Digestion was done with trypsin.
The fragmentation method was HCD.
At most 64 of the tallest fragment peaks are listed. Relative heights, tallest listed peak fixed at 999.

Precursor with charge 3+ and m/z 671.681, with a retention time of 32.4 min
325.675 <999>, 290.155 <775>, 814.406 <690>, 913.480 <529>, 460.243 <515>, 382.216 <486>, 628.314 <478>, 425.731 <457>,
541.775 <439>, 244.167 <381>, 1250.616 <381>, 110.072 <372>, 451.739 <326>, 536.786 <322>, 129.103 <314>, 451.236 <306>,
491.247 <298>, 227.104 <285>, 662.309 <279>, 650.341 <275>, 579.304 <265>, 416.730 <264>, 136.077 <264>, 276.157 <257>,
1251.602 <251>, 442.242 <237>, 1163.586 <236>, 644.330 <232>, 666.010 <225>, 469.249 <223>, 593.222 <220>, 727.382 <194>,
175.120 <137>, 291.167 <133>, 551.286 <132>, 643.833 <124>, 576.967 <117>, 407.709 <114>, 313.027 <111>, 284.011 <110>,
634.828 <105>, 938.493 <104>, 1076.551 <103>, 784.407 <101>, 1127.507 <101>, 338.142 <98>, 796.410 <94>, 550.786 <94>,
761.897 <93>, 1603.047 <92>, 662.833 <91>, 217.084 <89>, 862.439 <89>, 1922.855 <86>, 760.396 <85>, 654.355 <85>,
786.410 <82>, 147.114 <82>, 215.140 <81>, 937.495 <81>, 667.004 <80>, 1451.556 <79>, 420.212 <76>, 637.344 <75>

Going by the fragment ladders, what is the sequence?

With a charge of 3+, the precursor at m/z 671.681 amounts to 2012.021 Da as a neutral molecule.

y series, reading in from the C-terminus, initial value water plus a proton (19.018):
y1 147.114: +128.096 = K
y3 291.167: +144.053 = tentatively G + S, order unknown
y4 420.212: +129.045 = E
y5 491.247: +71.035 = A
y6 628.314: +137.067 = H
y7 727.382: +99.068 = V
y8 814.406: +87.024 = S
y9 913.480: +99.074 = V
y10 1076.551: +163.071 = Y
y11 1163.586: +87.035 = S
y12 1250.616: +87.030 = S
The last y ion falls 762.41 short of MH+, which corresponds to an unread stretch

Stepping through the b ions from the N-terminus, beginning from a proton (1.007):
b? 442.242: +441.235 = an unread stretch
b? 579.304: +137.062 = H
b? 650.341: +71.037 = A
b? 937.495: +287.154 = tentatively M + R, order unknown

The complement of y 1250.616 lies 113.08 from b 650.341: L/I

Putting the steps together: [441.235]HALSSYVSVHAE[144.053]K. This is not a full sequence. L = Leu or Ile.

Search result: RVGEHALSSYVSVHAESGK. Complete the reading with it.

441.235 Da is RVGE, whose residues add up to 441.234.
144.053 Da is SG, whose residues add up to 144.053.
Whole peptide: calculated 2012.008 Da, measured 2012.021.

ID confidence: firm, 99%
Annotated peaks:
y1	147.114
y3	291.167
y4	420.212
y5	491.247
y6	628.314
y7	727.382
y8	814.406
y8²⁺	407.709
y9	913.480
y10	1076.551
y11	1163.586
y12	1250.616
y15²⁺	786.410
b4	442.242
b5	579.304
b5²⁺	290.155
b6	650.341
b6²⁺	325.675
b7²⁺	382.216
b8²⁺	425.731
b9	937.495
b9²⁺	469.249
b10²⁺	550.786
b12²⁺	643.833
b14²⁺	761.897
y1-H2O	129.103
y8-H2O	796.410
b8-H2O²⁺	416.730
b9-H2O²⁺	460.243
b10-H2O²⁺	541.775
b12-H2O²⁺	634.828
precursor-NH3³⁺	666.010
int(ES)	217.084
int(EHAL)	451.236
immonium H	110.072
immonium Y	136.077